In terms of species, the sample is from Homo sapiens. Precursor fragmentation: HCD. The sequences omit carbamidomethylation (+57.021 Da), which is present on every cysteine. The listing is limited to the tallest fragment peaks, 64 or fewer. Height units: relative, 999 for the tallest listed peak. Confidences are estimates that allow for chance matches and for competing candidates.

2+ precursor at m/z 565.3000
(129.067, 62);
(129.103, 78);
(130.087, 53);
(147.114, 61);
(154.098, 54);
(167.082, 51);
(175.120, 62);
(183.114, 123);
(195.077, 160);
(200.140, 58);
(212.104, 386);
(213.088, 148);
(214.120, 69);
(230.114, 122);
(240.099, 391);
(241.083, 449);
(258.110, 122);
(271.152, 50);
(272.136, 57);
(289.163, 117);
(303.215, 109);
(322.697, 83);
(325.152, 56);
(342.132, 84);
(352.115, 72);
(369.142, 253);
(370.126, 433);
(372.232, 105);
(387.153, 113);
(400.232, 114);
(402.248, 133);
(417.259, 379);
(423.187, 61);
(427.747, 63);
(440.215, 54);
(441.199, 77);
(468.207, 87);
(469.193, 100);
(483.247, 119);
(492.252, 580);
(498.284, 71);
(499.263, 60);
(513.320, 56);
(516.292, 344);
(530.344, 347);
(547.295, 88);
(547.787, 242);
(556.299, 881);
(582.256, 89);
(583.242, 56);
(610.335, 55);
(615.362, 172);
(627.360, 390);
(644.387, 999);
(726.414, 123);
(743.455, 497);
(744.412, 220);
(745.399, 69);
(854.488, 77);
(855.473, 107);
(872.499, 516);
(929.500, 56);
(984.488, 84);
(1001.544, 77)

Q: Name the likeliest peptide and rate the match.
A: QEEVNINRK
Match confidence: 0.90

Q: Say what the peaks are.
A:
y1+ 147.114
y2+ 303.215
y3+ 417.259
y4+ 530.344
y5+ 644.387
y5++ 322.697
y6+ 743.455
y6++ 372.232
y7+ 872.499
y8+ 1001.544
b2+ 258.110
b3+ 387.153
b8++ 492.252
y1-H2O+ 129.103
y1-NH3+ 130.087
y3-NH3+ 400.232
y4-NH3+ 513.320
y5-NH3+ 627.360
y7-H2O+ 854.488
y7-NH3+ 855.473
y7-H2O++ 427.747
b2-H2O+ 240.099
b2-NH3+ 241.083
b3-H2O+ 369.142
b3-NH3+ 370.126
b4-H2O+ 468.207
b4-NH3+ 469.193
b5-H2O+ 582.256
b5-NH3+ 583.242
b8-H2O++ 483.247
a2+ 230.114
parent-H2O++ 556.299
int. VN 214.120
int. NR 271.152
int. NINR 498.284

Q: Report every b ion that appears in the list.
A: b2, b3 and b8.